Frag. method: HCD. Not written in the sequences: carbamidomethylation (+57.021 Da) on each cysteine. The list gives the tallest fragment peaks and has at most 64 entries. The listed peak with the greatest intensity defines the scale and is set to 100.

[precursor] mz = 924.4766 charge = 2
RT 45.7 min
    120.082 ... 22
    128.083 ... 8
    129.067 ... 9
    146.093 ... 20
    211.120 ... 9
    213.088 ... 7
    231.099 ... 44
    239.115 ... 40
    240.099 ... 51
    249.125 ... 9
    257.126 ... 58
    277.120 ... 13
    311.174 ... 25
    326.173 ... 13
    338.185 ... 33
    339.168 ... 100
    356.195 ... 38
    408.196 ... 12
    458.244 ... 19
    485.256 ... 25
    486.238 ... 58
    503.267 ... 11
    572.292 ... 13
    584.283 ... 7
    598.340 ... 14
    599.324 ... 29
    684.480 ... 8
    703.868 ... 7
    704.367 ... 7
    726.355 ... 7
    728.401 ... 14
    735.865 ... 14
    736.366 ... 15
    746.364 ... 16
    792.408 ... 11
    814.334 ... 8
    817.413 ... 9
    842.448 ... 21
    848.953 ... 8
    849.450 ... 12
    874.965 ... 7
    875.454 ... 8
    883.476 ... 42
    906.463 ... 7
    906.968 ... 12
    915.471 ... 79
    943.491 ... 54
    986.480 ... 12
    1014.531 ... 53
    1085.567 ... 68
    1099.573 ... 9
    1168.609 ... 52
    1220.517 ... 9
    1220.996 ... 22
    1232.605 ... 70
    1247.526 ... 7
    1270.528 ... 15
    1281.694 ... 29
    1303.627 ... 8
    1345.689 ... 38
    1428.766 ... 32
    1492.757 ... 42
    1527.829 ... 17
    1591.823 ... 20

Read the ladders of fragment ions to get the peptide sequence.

The precursor at m/z 924.4766, charge 2+, has a neutral mass of 1846.939 Da.

y series (read from the C-terminus; start 19.018, water plus a proton):
y ion 572.292: +553.274 = residues not identified by this step
y ion 728.401: +156.109 = R
y ion 842.448: +114.047 = N
y ion 943.491: +101.043 = T
y ion 1014.531: +71.040 = A
y ion 1085.567: +71.036 = A
y ion 1232.605: +147.038 = M(+15.99)
y ion 1345.689: +113.084 = L/I
y ion 1492.757: +147.068 = F
y ion 1591.823: +99.066 = V
Final y -> MH+: 256.12 = a mass that would fit Q + Q

In the b series, reading runs from the N-terminus and begins at a proton (1.007):
b2 257.126: +256.119 = a mass that would fit Q + Q
b3 356.195: +99.069 = V
b4 503.267: +147.072 = F

From these steps alone: [gap 256.119]VFLM(ox)AATNR[gap 553.274]. L stands for leucine or isoleucine, which have the same mass.

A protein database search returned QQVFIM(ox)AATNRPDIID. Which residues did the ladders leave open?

QQ weighs 256.117, for the gap of 256.119.
PDIID weighs 553.275, for the gap of 553.274.
Its calculated mass is 1846.925 Da, and the precursor gives 1846.939.

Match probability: 99%
Explained peaks: 120.082: F immonium, 213.088: int. PD, 239.115: b2-H2O, 240.099: b2-NH3, 257.126: b2, 326.173: int. PDI, 338.185: b3-H2O, 339.168: b3-NH3, 356.195: b3, 408.196: int. FIM(ox), 485.256: b4-H2O, 486.238: b4-NH3, 503.267: b4, 572.292: y5, 598.340: b5-H2O, 599.324: b5-NH3, 728.401: y6, 735.865: b13-H2O 2+, 736.366: b13-NH3 2+, 746.364: b6-NH3, 792.408: b14-H2O 2+, 842.448: y7, 848.953: b15-H2O 2+, 849.450: b15-NH3 2+, 915.471: parent-H2O 2+, 943.491: y8, 1014.531: y9, 1085.567: y10, 1168.609: y11-CH4SO, 1232.605: y11, 1281.694: y12-CH4SO, 1345.689: y12, 1428.766: y13-CH4SO, 1492.757: y13, 1527.829: y14-CH4SO, 1591.823: y14